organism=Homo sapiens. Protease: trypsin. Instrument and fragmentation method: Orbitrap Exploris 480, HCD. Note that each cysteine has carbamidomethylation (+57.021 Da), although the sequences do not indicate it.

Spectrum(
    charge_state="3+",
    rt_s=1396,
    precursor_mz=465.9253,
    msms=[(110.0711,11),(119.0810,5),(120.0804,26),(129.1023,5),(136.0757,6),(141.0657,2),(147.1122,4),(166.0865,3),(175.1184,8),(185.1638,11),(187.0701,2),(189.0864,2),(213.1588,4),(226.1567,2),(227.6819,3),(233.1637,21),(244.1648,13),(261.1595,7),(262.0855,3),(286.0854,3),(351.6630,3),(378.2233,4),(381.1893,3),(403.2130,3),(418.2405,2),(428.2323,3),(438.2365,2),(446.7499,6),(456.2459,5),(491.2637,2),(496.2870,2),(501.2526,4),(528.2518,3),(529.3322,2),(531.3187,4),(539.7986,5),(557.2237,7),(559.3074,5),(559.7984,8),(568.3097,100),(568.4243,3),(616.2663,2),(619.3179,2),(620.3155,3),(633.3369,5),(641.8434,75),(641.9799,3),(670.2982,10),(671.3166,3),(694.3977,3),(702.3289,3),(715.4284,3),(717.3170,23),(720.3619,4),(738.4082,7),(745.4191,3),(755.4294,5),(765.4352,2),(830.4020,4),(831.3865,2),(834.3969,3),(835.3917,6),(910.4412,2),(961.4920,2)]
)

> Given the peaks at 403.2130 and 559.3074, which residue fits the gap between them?
Taking the difference yields 156.0944, in agreement with arginine (R), residue mass 156.1011.

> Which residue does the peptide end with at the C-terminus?
Arginine [R].

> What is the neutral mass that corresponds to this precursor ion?
Neutral mass = 3 × (m/z − 1.00728) = 1394.754 Da.

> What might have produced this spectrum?
1. IFGSVHPVRPMR [firm, 99%]

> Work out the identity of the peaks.
175.1184: y1
403.2130: y3
559.3074: y4
755.4294: y6
378.2233: y6^2
446.7499: y7^2
496.2870: y8^2
539.7986: y9^2
568.3097: y10^2
641.8434: y11^2
428.2323: y11^3
261.1595: b2
738.4082: y6-17
438.2365: y7-17^2
559.7984: y10-17^2
633.3369: y11-17^2
233.1637: a2
381.1893: int. GSVH
110.0711: imm H
120.0804: imm F